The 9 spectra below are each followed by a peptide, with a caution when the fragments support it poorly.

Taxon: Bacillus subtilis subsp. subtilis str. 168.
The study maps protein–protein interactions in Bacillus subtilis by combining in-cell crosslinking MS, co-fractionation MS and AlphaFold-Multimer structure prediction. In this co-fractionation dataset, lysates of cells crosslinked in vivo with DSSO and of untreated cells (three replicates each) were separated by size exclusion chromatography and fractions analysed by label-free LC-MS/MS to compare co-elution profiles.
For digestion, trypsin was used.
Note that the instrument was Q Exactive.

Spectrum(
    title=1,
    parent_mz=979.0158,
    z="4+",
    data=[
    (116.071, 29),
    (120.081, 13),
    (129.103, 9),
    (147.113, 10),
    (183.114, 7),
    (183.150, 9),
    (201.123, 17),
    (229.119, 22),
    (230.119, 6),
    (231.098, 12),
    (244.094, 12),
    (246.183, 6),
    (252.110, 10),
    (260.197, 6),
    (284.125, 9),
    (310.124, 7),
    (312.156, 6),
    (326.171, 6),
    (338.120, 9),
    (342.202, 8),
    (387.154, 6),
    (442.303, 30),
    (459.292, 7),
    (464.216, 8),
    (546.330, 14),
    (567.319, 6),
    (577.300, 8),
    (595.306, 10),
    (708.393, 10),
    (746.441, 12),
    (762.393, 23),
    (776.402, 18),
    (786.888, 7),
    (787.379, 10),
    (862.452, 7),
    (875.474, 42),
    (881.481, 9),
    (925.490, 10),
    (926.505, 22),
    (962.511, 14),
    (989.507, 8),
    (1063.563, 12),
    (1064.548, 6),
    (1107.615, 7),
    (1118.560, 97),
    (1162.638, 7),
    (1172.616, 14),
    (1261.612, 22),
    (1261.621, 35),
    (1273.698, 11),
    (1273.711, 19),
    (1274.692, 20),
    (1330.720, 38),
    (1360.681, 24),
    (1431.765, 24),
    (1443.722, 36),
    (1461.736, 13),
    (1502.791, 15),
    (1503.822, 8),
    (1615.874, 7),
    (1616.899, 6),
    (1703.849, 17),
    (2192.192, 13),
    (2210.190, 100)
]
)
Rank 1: NHPNVTVINEE(+14.02)VTEIPEGPTIIATGPLTSESLSAQLK
How sure: very likely
Molecular formula: C171H282N44O60
Protein match: Methylenetetrahydrofolate--tRNA-(uracil-5-)-methyltransferase TrmFO (trmFO, P39815)
Explained peaks: 129.103 y1-H2O; 147.113 y1; 183.114 int(VT-H2O); 201.123 int(VT); 231.098 int(TE); 244.094 int(NE); 252.110 b2; 260.197 y2; 284.125 int(PEG); 459.292 y4; 546.330 y5; 595.306 int(PEGPTI); 746.441 y7; 762.393 b7; 786.888 b14-H2O++; 787.379 b14-NH3++; 875.474 b8; 962.511 y9; 989.507 b9; 1063.563 y10; 1118.560 b10; 1261.621 b11; 1273.698 y12; 1330.720 y13; 1360.681 b12; 1431.765 y14; 1443.722 b13-H2O; 1461.736 b13; 1502.791 y15; 1615.874 y16; 1703.849 b15; 2192.192 y22-H2O; 2210.190 y22

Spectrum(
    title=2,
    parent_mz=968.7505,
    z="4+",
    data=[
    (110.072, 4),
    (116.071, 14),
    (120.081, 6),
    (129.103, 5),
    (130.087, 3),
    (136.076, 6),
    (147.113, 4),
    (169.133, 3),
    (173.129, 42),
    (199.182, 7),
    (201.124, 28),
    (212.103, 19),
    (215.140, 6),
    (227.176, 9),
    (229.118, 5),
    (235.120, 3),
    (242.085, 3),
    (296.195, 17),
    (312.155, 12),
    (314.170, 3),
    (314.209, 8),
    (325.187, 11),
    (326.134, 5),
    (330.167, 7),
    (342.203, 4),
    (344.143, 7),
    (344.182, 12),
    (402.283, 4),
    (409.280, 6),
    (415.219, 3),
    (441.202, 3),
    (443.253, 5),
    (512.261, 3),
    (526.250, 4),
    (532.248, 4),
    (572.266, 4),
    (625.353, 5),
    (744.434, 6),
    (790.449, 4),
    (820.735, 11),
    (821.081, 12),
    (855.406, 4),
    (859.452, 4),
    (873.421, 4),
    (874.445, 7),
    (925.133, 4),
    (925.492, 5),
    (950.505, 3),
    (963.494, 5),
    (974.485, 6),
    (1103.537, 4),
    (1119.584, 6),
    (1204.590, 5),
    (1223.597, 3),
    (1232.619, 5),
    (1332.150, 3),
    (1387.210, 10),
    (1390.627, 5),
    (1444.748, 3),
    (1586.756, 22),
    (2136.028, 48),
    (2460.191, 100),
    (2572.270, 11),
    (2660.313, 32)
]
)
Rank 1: TVE(+14.02)AELDTILLSIPNIPHESVPVGETEDDNVEVRK
How sure: likely
Next best: TVEAE(+14.02)LDTILLSIPNIPHESVPVGETEDDNVEVRK - long shot
The peaks do not settle the modification site.
Explained peaks (top candidate): 110.072 Imm-H; 129.103 y1-H2O; 130.087 y1-NH3; 147.113 y1; 173.129 a2; 199.182 int(IL-CO); 201.124 b2; 212.103 int(PN); 215.140 int(TI); 227.176 int(IL); 229.118 int(LD); 235.120 int(PH); 296.195 int(VPV); 312.155 int(LDT-H2O); 314.170 int(VE(+14.02)A); 314.209 int(LLS); 325.187 int(IPN); 326.134 int(E(+14.02)AE-H2O); 330.167 int(LDT); 344.143 int(E(+14.02)AE); 344.182 b3; 402.283 y3; 415.219 b4; 443.253 int(LDTI); 526.250 b5-H2O; 744.434 y6; 820.735 y22+++; 855.406 b8-H2O; 859.452 y7; 873.421 b8; 925.133 y25+++; 974.485 y8; 1103.537 y9; 1204.590 y10; 1387.210 y25++; 1390.627 y12; 1586.756 y14; 2136.028 y19; 2460.191 y22; 2660.313 y24

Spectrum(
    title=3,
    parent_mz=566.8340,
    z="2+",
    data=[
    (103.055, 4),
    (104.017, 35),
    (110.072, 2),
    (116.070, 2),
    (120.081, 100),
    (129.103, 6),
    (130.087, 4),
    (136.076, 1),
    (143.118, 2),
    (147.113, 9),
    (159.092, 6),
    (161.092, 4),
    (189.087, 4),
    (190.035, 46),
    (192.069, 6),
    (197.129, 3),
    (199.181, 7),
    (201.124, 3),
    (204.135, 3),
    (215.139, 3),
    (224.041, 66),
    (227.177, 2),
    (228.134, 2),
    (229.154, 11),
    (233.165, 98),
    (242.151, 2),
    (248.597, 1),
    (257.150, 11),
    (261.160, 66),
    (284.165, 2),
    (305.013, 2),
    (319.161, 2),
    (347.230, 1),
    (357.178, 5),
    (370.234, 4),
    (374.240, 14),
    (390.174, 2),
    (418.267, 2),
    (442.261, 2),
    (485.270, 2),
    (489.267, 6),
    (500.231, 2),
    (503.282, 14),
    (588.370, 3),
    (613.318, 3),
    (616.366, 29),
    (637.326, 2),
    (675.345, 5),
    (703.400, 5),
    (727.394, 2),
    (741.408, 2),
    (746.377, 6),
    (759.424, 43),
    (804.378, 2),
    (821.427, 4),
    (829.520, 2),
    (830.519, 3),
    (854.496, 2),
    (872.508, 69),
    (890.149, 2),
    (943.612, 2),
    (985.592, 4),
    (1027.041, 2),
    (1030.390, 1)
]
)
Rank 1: FLIE(+14.02)LENLK
How sure: very likely
Molecular formula: C54H89N11O15
Protein match: Global transcriptional regulator CodY (codY, P39779)
Explained peaks: 120.081 Imm-F; 129.103 y1-H2O; 130.087 y1-NH3; 147.113 y1; 199.181 int(LI-CO); 227.177 int(LI); 228.134 int(NL); 229.154 int(IE(+14.02)-CO); 233.165 a2; 257.150 int(IE(+14.02)); 261.160 b2; 357.178 int(LEN); 370.234 int(LIE(+14.02)); 374.240 b3; 485.270 y4-H2O; 500.231 int(E(+14.02)LEN); 503.282 y4; 616.366 y5; 759.424 b6; 854.496 y7-H2O; 872.508 y7; 985.592 y8

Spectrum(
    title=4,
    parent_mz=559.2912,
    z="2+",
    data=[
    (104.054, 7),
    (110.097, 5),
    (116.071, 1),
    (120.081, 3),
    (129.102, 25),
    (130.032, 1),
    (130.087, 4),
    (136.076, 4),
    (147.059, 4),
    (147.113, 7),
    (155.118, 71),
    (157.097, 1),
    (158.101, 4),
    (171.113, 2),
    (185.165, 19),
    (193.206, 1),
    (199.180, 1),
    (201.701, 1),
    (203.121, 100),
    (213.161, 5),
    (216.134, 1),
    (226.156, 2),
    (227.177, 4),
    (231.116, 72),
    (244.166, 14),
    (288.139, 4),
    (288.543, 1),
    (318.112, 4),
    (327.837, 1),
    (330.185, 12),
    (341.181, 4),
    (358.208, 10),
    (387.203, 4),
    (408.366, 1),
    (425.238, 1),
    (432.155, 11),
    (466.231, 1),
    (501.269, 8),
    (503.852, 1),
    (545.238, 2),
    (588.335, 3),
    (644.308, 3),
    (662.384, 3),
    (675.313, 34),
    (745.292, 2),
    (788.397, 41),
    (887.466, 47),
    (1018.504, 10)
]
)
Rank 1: VMVIC[+71.0371]E[+14.0157]NPK
How sure: toss-up
Explained peaks: 104.054 Imm-M; 129.102 y1-H2O; 130.087 y1-NH3; 147.113 y1; 185.165 int(VI-CO); 203.121 a2; 213.161 int(VI); 226.156 y2-H2O; 231.116 b2; 244.166 y2; 288.139 int(IC[+71.0371]); 318.112 int(C[+71.0371]E[+14.0157]); 330.185 b3; 341.181 y3-NH3; 358.208 y3; 432.155 int(C[+71.0371]E[+14.0157]N); 501.269 y4; 545.238 int(IC[+71.0371]E[+14.0157]N); 675.313 y5; 788.397 y6; 887.466 y7; 1018.504 y8

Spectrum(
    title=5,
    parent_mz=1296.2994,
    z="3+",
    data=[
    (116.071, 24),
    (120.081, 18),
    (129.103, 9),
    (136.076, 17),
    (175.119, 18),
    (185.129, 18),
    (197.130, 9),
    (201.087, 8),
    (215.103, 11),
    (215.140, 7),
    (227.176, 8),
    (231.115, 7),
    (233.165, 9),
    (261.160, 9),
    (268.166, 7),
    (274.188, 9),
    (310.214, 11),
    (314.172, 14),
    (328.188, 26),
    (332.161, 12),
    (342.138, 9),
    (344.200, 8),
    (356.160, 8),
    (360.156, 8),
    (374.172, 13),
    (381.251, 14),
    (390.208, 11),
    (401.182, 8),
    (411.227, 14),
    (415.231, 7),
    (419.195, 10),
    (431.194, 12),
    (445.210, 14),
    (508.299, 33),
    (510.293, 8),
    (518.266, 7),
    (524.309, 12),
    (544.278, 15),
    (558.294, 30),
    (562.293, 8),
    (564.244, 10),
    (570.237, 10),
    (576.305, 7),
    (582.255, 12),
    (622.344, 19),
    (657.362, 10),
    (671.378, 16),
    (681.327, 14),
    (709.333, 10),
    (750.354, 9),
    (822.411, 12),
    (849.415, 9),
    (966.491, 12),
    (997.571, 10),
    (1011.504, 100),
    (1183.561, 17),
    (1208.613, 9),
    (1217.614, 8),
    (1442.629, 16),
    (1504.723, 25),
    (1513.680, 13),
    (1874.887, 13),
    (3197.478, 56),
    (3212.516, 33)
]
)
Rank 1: LAEFTIPAYSYVSVVE(+14.02)LSNYLASGDGDPYENPHVR
How sure: long shot
Next best: LAE(+14.02)FTIPAYSYVSVVELSNYLASGDGDPYENPHVR - long shot
The peaks do not settle the modification site.
Explained peaks (top candidate): 120.081 Imm-F; 136.076 Imm-Y; 175.119 y1; 185.129 b2; 274.188 y2; 314.172 b3; 332.161 int(PAY); 419.195 int(PAYS); 508.299 y4; 544.278 b5-H2O; 562.293 b5; 582.255 int(PAYSY); 622.344 y5; 657.362 b6-H2O; 681.327 int(PAYSYV); 1011.504 y8; 1183.561 y10; 1442.629 y13; 1513.680 y14; 3212.516 y29

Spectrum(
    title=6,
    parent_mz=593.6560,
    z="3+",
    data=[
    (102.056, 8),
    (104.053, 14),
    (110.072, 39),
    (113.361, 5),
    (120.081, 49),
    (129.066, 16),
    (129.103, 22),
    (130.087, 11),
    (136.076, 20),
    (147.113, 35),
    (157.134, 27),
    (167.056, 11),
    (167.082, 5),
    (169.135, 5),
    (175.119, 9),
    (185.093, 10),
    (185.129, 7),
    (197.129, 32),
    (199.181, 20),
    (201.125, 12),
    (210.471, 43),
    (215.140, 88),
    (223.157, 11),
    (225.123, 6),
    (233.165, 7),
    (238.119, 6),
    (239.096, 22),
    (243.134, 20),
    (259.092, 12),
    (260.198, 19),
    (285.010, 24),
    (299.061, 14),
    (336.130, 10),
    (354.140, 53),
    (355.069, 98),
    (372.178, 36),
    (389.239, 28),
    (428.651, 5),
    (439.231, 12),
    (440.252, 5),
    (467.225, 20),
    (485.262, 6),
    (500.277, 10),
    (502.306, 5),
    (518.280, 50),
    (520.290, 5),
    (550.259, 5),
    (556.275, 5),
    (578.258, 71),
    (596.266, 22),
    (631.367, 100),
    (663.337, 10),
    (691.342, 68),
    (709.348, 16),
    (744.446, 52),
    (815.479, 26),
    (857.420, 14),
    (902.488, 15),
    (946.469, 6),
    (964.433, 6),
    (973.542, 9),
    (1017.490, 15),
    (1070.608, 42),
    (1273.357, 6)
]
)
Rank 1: not identified

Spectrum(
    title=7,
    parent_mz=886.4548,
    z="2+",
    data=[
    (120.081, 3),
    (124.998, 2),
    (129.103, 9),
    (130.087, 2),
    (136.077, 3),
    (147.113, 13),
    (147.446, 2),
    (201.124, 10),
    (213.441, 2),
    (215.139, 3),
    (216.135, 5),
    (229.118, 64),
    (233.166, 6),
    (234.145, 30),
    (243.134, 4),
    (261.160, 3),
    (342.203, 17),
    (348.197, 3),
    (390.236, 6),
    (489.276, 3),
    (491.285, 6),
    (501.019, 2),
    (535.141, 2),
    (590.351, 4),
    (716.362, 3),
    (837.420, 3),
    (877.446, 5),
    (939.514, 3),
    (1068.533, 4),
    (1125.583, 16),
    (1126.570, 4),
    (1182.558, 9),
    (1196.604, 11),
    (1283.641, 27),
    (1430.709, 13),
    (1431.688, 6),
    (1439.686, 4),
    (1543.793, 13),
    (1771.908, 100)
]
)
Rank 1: VEIFSAGEIVDVTGVSK with a sodium ion in place of a proton (+21.982 Da) (unlocalised)
How sure: very likely
Protein match: Large ribosomal subunit protein uL3 (rplC, P42920)
Explained peaks: 120.081 Imm-F; 129.103 y1-H2O; 130.087 y1-NH3; 147.113 y1; 201.124 a2; 215.139 int(EI-CO); 216.135 y2-H2O; 229.118 b2; 233.166 int(IF-CO); 234.145 y2; 243.134 int(EI); 261.160 int(IF); 342.203 b3; 390.236 y4; 489.276 b4; 491.285 y5; 590.351 y6; 877.446 parent-H2O++; 939.514 y9; 1125.583 y11; 1182.558 b11; 1196.604 y12; 1283.641 y13; 1430.709 y14; 1439.686 b14; 1543.793 y15; 1771.908 parent

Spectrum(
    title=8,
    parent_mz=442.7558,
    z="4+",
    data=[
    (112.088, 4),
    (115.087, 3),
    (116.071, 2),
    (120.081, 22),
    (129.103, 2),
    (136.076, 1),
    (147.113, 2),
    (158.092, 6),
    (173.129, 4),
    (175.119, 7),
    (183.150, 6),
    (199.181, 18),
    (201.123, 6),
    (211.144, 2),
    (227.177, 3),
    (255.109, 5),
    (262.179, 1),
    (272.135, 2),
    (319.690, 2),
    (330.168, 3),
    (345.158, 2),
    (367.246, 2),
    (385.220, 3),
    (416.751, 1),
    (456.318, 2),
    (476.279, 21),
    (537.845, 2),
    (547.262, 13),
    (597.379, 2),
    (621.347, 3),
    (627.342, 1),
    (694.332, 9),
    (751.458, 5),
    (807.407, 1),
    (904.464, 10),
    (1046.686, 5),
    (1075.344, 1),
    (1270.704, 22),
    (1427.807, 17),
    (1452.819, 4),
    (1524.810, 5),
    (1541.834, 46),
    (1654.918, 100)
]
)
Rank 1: LIDRPIRPLFAD(-18.01)GFR
How sure: very likely
Molecular formula: C83H130N24O19
Protein match: Polyribonucleotide nucleotidyltransferase (pnp, P50849)
Explained peaks: 112.088 Imm-R-NH3; 120.081 Imm-F; 158.092 y1-NH3; 175.119 y1; 183.150 int(PI-CO); 199.181 a2; 211.144 int(PI); 227.177 b2; 272.135 int(DR); 367.246 int(RPI); 385.220 int(IDR); 476.279 y12+++; 537.845 b9++; 547.262 y5; 627.342 y11-NH3++; 694.332 y6; 807.407 y7; 904.464 y8; 1270.704 y11; 1524.810 y13-NH3; 1541.834 y13; 1654.918 y14

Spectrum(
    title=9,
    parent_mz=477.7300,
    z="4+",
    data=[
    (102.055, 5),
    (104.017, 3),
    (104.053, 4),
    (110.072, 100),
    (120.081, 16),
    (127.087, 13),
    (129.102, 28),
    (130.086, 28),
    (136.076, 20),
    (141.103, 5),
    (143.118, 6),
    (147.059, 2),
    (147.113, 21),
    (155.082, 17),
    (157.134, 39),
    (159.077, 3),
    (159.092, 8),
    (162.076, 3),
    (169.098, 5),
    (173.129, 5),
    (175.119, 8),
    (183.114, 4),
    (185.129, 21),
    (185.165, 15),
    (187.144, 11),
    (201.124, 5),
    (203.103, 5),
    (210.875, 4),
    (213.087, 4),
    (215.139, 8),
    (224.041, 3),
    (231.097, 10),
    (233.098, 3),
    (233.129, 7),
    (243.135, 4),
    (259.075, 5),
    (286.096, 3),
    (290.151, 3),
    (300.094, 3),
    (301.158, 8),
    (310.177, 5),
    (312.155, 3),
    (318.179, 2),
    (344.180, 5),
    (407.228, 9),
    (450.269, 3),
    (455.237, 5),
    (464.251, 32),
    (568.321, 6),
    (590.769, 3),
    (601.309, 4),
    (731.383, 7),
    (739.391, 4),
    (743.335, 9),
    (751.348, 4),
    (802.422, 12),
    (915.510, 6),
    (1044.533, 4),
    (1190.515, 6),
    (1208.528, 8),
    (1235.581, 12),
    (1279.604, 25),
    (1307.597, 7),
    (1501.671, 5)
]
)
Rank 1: TGIDC(+71.04)LAPALGSVHGPYK with a calcium ion in place of two protons (+37.947 Da); the site is not settled
How sure: toss-up
Explained peaks: 110.072 Imm-H; 127.087 int(GP-CO); 129.102 y1-H2O; 130.086 y1-NH3; 136.076 Imm-Y; 141.103 int(AP-CO); 147.113 y1; 155.082 int(GP); 157.134 int(LA-CO); 159.077 b2; 169.098 int(AP); 185.129 int(LA); 301.158 y5++; 310.177 y2; 407.228 y3; 464.251 y4; 601.309 y5; 751.348 b15++; 1190.515 b12-H2O; 1208.528 b12; 1279.604 a13; 1307.597 b13; 1501.671 b15